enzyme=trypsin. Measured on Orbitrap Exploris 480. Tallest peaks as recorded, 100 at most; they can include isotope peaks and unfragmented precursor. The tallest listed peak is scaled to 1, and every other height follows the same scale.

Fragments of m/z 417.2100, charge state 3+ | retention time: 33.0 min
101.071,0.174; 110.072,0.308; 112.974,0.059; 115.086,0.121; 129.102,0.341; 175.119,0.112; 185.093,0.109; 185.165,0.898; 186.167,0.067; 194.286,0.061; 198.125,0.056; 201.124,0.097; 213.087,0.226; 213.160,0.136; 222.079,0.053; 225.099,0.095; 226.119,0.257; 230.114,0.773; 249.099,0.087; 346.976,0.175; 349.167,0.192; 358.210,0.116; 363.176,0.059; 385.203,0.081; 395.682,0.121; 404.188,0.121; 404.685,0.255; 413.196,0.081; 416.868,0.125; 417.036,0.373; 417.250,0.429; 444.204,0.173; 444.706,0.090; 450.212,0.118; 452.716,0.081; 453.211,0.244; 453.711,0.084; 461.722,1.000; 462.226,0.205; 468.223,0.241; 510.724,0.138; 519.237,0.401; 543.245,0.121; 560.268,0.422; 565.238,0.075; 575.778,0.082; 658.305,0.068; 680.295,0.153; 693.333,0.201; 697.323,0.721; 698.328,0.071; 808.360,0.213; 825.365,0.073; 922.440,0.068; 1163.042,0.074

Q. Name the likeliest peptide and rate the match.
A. VIDPQHSDKPN
Match probability: 99%

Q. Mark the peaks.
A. [(230.11, "y2"), (358.21, "y3"), (560.27, "y5"), (697.32, "y6"), (349.17, "y6++"), (413.20, "y7++"), (922.44, "y8"), (461.72, "y8++"), (519.24, "y9++"), (575.78, "y10++"), (213.16, "b2"), (213.09, "y2-NH3"), (543.25, "y5-NH3"), (680.30, "y6-NH3"), (808.36, "y7-NH3"), (404.19, "y7-H2O++"), (404.69, "y7-NH3++"), (452.72, "y8-H2O++"), (453.21, "y8-NH3++"), (510.72, "y9-NH3++"), (185.17, "a2"), (198.13, "internal PQ-CO"), (225.10, "internal HS"), (226.12, "internal PQ"), (363.18, "internal PQH"), (450.21, "internal PQHS"), (468.22, "internal HSDK"), (565.24, "internal PQHSD"), (693.33, "internal PQHSDK"), (101.07, "Q immonium"), (110.07, "H immonium"), (186.17, "a2 13C"), (453.71, "y8-NH3++ 13C"), (462.23, "y8++ 13C"), (698.33, "y6 13C")]

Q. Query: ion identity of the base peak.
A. You are looking at y8++ at m/z 461.722, which corresponds to the last 8 residues (PQHSDKPN), charge 2+.

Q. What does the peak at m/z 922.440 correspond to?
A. At m/z 922.440 the ion is y8, which denotes the last 8 residues (PQHSDKPN), charge 1+.

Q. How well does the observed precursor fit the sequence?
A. Expected m/z 417.2106; deviation -1.4 ppm.